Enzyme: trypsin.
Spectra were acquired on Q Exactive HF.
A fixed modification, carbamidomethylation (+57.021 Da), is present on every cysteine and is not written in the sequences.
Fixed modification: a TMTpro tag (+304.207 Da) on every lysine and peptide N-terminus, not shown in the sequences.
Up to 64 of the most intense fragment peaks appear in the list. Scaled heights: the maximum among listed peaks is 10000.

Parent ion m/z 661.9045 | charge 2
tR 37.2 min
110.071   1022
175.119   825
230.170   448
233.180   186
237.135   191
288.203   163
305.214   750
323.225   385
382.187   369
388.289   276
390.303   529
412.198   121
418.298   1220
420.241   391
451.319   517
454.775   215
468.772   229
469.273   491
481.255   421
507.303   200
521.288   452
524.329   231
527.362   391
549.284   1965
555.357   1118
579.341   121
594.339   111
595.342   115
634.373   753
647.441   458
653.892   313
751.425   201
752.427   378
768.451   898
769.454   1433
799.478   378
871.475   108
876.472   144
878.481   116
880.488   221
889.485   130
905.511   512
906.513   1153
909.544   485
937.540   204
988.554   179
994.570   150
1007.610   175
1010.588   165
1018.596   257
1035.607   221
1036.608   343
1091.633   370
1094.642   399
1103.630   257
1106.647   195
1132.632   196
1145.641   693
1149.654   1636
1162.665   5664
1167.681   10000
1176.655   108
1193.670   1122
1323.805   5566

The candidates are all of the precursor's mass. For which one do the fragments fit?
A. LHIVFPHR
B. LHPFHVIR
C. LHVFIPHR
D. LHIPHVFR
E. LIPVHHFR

B fits best. Match counts for b and y ions: 5 for A, 10 for B, 5 for C, 5 for D and 3 for E.

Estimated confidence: 99%
Interpreted peaks: 110.07 = immonium H; 175.12 = y1; 288.20 = y2; 305.21 = whole tag; 390.30 = a1; 418.30 = b1; 468.77 = b5^2; 507.30 = y4-17; 524.33 = y4; 527.36 = a2; 555.36 = b2; 751.43 = y6-17; 768.45 = y6; 799.48 = b4; 905.51 = y7; 1007.61 = a6; 1035.61 = b6